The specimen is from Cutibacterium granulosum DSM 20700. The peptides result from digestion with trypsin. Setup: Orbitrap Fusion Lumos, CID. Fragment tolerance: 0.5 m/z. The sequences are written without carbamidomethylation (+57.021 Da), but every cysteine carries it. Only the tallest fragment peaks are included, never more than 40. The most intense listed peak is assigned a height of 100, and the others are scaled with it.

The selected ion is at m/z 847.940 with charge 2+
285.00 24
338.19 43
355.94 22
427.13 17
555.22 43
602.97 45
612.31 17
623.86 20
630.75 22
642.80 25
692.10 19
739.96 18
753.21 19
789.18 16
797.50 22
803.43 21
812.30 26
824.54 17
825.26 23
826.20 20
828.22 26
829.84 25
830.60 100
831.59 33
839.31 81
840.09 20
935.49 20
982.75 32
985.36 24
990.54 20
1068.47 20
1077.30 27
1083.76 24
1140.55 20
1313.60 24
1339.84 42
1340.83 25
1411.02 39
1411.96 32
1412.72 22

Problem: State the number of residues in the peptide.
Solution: Residue count: 17.

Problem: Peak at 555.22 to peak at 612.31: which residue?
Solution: Gap: 57.09 | Match: glycine (G) | Residue mass: 57.02

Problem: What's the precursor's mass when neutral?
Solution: Result 1693.865 Da; calc: (m/z − 1.00728) × 2.

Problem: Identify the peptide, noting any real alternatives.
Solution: HFAAGAGTTGTINLAHR
Confidence: 99%

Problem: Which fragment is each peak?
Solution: y7 at 824.54, y9 at 982.75, y10 at 1083.76, y11 at 1140.55, y14 at 1339.84, y15 at 1411.02, b2 at 285.00, b4 at 427.13, b6 at 555.22, b7 at 612.31, b3-H2O at 338.19, precursor-H2O²⁺ at 839.31, y14+i at 1340.83, y15+i at 1411.96

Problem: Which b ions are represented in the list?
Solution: b2, b4, b6 and b7.

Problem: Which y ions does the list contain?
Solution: y7, y9, y10, y11, y14 and y15.